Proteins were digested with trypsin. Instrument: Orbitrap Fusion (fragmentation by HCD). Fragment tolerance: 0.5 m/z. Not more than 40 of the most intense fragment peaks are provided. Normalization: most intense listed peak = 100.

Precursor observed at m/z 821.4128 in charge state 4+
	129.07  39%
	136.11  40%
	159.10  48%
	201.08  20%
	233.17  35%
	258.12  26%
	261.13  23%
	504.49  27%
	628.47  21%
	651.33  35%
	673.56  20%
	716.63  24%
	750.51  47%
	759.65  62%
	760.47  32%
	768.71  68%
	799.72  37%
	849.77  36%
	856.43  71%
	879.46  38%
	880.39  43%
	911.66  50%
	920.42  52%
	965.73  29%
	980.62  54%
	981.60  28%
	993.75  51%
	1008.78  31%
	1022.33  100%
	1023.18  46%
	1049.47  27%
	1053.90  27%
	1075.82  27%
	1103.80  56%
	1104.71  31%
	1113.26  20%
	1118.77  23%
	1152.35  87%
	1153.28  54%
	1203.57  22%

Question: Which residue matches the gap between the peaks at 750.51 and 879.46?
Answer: For a gap of 128.95, the match is glutamate (E), with residue mass 129.04.

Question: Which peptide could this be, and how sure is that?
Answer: KDPYFVETPYGFQLDLDFVKYVDDIQK
Assignment confidence: 99%

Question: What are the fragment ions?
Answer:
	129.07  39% unassigned
	136.11  40% Y immonium
	159.10  48% unassigned
	201.08  20% unassigned
	233.17  35% unassigned
	258.12  26% y2-NH3
	261.13  23% unassigned
	504.49  27% b4
	628.47  21% unassigned
	651.33  35% b5
	673.56  20% unassigned
	716.63  24% unassigned
	750.51  47% b6
	759.65  62% unassigned
	760.47  32% unassigned
	768.71  68% y19+++
	799.72  37% y13++
	849.77  36% unassigned
	856.43  71% y14++ or b21+++
	879.46  38% b7
	880.39  43% y7
	911.66  50% unassigned
	920.42  52% y15++
	965.73  29% unassigned
	980.62  54% b8
	981.60  28% b8 M+1
	993.75  51% y16++
	1008.78  31% y8
	1022.33  100% y17++
	1023.18  46% unassigned
	1049.47  27% a9
	1053.90  27% unassigned
	1075.82  27% unassigned
	1103.80  56% y18++
	1104.71  31% unassigned
	1113.26  20% unassigned
	1118.77  23% unassigned
	1152.35  87% y19++
	1153.28  54% unassigned
	1203.57  22% unassigned

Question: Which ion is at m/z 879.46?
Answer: You are looking at b7 at m/z 879.46, which corresponds to the first 7 residues (KDPYFVE), charge 1+.

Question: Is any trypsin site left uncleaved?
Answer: No cut occurred after K1 and K20, so the count is 2.

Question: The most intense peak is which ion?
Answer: Ion: y17++. m/z: 1022.33. Corresponds to the last 17 residues (GFQLDLDFVKYVDDIQK), charge 2+.

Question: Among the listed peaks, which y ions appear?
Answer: y7, y8, y13, y15, y16, y17, y18 and y19.